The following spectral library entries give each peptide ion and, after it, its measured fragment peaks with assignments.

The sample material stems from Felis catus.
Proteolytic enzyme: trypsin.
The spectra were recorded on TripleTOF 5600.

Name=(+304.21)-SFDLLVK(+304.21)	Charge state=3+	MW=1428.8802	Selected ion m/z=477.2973
129.102:35
130.087:26
139.088:30
141.096:22
143.103:58
145.100:14
145.108:34
147.110:28
149.117:31
153.111:16
161.110:14
163.112:12
185.165:13
188.150:13
199.180:11
201.129:14
201.184:181
203.184:76
205.190:63
207.113:15
211.109:19
213.116:13
215.123:36
219.195:88
221.195:45
223.201:49
229.120:15 "internal DL"
233.134:22
235.110:12 "internal FD-CO"
263.102:21 "internal FD"
305.212:48 "tag ion"
332.204:14
362.234:18
374.234:97
392.244:150 "b1"
450.317:12
451.317:273 "y1"
452.311:24
452.331:20
493.305:12
511.310:36
511.328:26
521.299:20 "b2-H2O"
539.311:71 "b2"
549.387:10
550.387:196 "y2"
551.380:11
556.328:11
582.360:15
636.332:44 "b3-H2O"
653.342:34
654.340:999 "b3"
655.320:51
739.407:32
739.437:34
739.464:11
749.418:12 "b4-H2O"
766.417:10
767.392:28
767.421:234 "b4"
767.455:23
852.531:11
880.469:16
880.512:16 "b5"
END
ID confidence: 99%